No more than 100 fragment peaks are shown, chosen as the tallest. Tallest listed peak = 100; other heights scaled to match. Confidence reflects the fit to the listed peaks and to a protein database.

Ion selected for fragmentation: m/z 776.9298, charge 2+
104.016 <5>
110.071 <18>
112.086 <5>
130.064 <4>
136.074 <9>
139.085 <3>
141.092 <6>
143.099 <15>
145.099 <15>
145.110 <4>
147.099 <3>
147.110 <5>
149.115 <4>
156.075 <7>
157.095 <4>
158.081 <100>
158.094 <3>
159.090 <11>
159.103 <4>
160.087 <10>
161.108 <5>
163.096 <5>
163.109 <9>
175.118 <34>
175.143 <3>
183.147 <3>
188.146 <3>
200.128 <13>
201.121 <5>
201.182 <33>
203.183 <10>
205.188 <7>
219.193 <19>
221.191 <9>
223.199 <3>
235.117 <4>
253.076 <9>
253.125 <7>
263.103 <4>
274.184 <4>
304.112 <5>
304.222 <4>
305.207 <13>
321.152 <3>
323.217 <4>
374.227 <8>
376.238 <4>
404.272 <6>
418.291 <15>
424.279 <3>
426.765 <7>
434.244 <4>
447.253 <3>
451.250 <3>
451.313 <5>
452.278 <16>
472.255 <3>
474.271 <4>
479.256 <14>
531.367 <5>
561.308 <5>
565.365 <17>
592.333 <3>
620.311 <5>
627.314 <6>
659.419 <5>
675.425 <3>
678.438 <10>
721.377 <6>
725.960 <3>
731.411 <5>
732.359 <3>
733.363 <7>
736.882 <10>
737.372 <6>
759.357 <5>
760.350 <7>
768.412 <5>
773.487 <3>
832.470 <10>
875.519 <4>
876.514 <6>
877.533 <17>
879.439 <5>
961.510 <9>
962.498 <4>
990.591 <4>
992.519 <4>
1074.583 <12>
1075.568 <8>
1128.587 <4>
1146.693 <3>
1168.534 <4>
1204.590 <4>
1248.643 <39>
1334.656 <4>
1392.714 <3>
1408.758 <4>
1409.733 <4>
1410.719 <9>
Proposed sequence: (+304.21)-C(+71.04)IETGLWTVR
P(correct): 0.90
PTMs: an iTRAQ 8-plex tag on the N-terminus and propionamide on C1
Theoretical neutral mass: 1551.8386 Da
Precursor error: +4.1 ppm
Bonds covered: 8 of 9
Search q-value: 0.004
Measured neutral mass: 1551.845 Da
What each peak is: 175.118 is y1, 274.184 is y2, 561.308 is y4, 731.411 is y6, 832.470 is y7, 961.510 is y8, 1074.583 is y9, 479.256 is b1, 592.333 is b2, 721.377 is b3, 879.439 is b5, 992.519 is b6, 158.094 is y1-NH3, 472.255 is y8-H2O++, 768.412 is p-NH3++, 112.086 is imm R-NH3, 159.090 is imm W, 305.207 is whole tag

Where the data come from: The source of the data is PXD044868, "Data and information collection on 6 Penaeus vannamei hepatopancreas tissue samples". Species: Penaeus vannamei. Digestion was done with trypsin. Tandem mass spectra were obtained on Q Exactive HF.